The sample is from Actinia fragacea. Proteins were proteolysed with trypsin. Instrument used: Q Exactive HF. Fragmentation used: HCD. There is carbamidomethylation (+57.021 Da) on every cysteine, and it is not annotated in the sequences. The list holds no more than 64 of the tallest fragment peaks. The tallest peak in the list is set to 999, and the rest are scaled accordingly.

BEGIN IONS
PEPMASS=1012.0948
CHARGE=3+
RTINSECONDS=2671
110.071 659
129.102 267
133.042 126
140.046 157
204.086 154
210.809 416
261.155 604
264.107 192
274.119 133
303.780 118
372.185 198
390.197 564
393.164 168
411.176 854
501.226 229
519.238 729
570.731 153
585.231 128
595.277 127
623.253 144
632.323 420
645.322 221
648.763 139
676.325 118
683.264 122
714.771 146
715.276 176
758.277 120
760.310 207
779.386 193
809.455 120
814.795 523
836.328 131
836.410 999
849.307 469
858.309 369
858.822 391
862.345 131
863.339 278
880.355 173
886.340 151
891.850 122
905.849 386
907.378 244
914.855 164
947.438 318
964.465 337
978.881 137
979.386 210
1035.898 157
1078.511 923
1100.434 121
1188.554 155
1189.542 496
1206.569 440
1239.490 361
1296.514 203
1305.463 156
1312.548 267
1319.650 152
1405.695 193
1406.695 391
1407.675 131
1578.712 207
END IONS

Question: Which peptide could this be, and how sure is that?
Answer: SWHPDHFTCAGCGDSLQNQGFIEEGGK
ID confidence: high

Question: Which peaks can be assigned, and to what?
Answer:
* 110.07 = immonium H
* 129.10 = y_1-H2O
* 133.04 = immonium C(cam)
* 261.16 = y_3
* 274.12 = b_2
* 372.19 = y_4-H2O
* 390.20 = y_4
* 393.16 = b_3-H2O
* 411.18 = b_3
* 501.23 = y_5-H2O
* 519.24 = y_5
* 595.28 = y_11-NH3(2+)
* 623.25 = b_5
* 632.32 = y_6
* 648.76 = b_11(2+)
* 760.31 = b_6
* 779.39 = y_7
* 814.80 = b_14(2+)
* 836.41 = y_8
* 849.31 = b_15-H2O(2+)
* 858.31 = b_15(2+)
* 905.85 = b_16-H2O(2+)
* 907.38 = b_7
* 914.86 = b_16(2+)
* 947.44 = y_9-NH3
* 964.47 = y_9
* 978.88 = b_17(2+)
* 979.39 = b_17(2+) 13C
* 1035.90 = b_18(2+)
* 1078.51 = y_10
* 1188.55 = y_11-H2O
* 1189.54 = y_11-NH3
* 1206.57 = y_11
* 1239.49 = b_10
* 1296.51 = b_11
* 1312.55 = y_24(2+)
* 1319.65 = y_12
* 1406.70 = y_13
* 1578.71 = y_15

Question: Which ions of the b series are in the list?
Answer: b2, b3, b5, b6, b7, b10, b11, b14, b15, b16, b17 and b18.